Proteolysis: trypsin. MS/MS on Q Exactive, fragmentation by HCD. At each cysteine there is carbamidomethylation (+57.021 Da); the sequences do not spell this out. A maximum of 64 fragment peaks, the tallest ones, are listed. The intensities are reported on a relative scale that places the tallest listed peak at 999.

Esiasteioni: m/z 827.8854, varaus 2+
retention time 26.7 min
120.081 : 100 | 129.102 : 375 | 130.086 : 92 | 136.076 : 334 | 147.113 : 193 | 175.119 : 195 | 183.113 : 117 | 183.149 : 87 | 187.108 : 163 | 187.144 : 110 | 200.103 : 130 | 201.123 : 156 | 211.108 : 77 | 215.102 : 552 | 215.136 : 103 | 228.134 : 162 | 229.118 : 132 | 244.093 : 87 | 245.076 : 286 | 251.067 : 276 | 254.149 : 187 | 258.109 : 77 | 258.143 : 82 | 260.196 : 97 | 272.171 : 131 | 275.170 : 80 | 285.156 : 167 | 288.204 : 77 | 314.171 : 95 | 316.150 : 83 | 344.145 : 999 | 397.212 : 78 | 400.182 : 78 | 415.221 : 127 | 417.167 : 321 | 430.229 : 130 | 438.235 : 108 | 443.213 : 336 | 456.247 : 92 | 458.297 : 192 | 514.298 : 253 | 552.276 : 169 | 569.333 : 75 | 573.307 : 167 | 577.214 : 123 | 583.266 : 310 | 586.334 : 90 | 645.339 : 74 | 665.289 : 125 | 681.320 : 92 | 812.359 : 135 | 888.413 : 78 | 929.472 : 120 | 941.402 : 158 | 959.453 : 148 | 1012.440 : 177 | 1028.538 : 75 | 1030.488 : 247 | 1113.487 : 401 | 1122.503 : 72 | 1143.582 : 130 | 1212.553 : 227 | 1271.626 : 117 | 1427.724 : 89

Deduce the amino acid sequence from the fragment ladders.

Precursor m/z 827.8854 at 2+ works out to 1653.756 Da neutral mass.

In the y series, reading runs from the C-terminus and begins at water plus a proton (19.018):
y1 147.113: +128.095 = K
y2 275.170: +128.057 = Q
y3 438.235: +163.065 = Y
y4 552.276: +114.041 = N
y5 681.320: +129.044 = E
y6 812.359: +131.039 = M
y7 941.402: +129.043 = E
y8 1012.440: +71.038 = A
y9 1113.487: +101.047 = T
y10 1212.553: +99.066 = V
How far from the last y ion to MH+? 442.21 = a gap (residues unknown)

b series, reading in from the N-terminus, initial value a proton (1.007):
b2 215.102: +214.095 = maybe D + V; order not shown
b3 344.145: +129.043 = E
b4 443.213: +99.068 = V

Combined: [214.095]EVVTAEMENYQK. These steps give only the mass of each gap.

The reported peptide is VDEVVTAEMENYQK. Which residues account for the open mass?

214.095: VD, 214.095 by calculation
Peptide mass: 1653.756 Da (calculated).

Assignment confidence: confident, 99%
Explained peaks: y1 (147.113), y2 (275.170), y3 (438.235), y4 (552.276), y5 (681.320), y6 (812.359), y7 (941.402), y8 (1012.440), y9 (1113.487), y10 (1212.553), b2 (215.102), b3 (344.145), b4 (443.213), y1-H2O (129.102), y1-NH3 (130.086), y2-NH3 (258.143), a2 (187.108), a3 (316.150), a4 (415.221), int. VT-H2O (183.113), int. VT (201.123), int. EV-H2O (211.108), int. EV (229.118), int. EN (244.093), int. DE (245.076), immonium Y (136.076)